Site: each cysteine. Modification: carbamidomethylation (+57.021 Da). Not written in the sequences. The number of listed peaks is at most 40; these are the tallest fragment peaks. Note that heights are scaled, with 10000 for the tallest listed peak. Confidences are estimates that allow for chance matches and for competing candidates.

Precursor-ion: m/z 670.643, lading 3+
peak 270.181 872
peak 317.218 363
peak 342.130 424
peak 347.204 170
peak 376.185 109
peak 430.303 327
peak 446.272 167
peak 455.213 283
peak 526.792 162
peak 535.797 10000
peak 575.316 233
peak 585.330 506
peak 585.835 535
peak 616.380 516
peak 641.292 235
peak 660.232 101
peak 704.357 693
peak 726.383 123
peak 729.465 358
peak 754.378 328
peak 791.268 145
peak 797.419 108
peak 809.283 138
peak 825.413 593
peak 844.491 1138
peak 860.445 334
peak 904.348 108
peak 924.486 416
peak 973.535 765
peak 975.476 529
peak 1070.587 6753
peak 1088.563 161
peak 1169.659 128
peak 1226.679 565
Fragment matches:
347.204 y3 +TAR
446.272 y4 +V
575.316 y5 +E
704.357 y6 +E
860.445 y8 +GV
975.476 y9 +D
1088.563 y10 +I
809.283 b7
660.232 b6-H2O
791.268 b7-H2O
904.348 b8-H2O
Best hit: ETTACDMIIDGVEEVTAR
Conf.: fairly high, 90%
Modified residues: only the fixed ones
Bond coverage: 8 of 17
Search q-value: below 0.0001
Organism: Myxococcus xanthus
Order not fixed by the main ion series: E1-M7, G11-V12, T16-R18
Further peaks fit a co-eluting peptide: IGVPEDIWLAVK, charge 2, m/z 670.39; its peaks: b3 270.181, y3 317.218, y4 430.303, y5 616.380, y6 729.465, y7 844.491, y8 973.535, y9 1070.587, y10 1169.659, y11 1226.679

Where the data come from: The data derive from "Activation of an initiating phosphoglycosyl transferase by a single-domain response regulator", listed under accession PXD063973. Source species: Myxococcus xanthus DK 1622. The sample: strain: DK1622 background; material: cells. Proteins were cut into peptides with trypsin. Note that the data were acquired on Orbitrap Exploris 480 with HCD fragmentation.